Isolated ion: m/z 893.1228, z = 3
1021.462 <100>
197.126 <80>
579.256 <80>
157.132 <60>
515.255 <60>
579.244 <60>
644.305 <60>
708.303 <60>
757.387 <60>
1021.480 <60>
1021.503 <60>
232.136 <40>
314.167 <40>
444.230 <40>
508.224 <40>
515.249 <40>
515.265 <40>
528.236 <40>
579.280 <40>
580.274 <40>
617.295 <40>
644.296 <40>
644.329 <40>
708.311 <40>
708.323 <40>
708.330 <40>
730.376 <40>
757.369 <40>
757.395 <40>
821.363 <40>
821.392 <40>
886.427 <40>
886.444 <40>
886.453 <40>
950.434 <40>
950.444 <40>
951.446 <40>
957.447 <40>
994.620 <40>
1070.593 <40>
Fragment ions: 232.136 -> y2 +GR, 508.224 -> y4 +EM[Oxidation], 579.256 -> y5 +A, 708.303 -> y6 +E, 821.392 -> y7 +L, 950.434 -> y8 +E, 1021.462 -> y9 +A, 730.376 -> b7, 515.265 -> y5-CH4SO, 644.305 -> y6-CH4SO, 757.387 -> y7-CH4SO, 157.132 -> a2
ID: ALDSETLDKDVLTAALAELEAEM[Oxidation]GR
Confidence in the match: good, 90%
Could also be: nothing close
PTMs: oxidation on M23 | Formula: C112H189N29O44S | Calculated mass: 2676.3164 Da | Intensity explained: 35% | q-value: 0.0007 | From protein: GrpE protein homolog (CGE1, Q945T1) | Taxon: Chlamydomonas reinhardtii

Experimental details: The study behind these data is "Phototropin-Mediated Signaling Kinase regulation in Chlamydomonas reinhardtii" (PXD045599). Species of origin: Chlamydomonas reinhardtii. Protein cleavage by trypsin. The peptides were measured on TripleTOF 5600.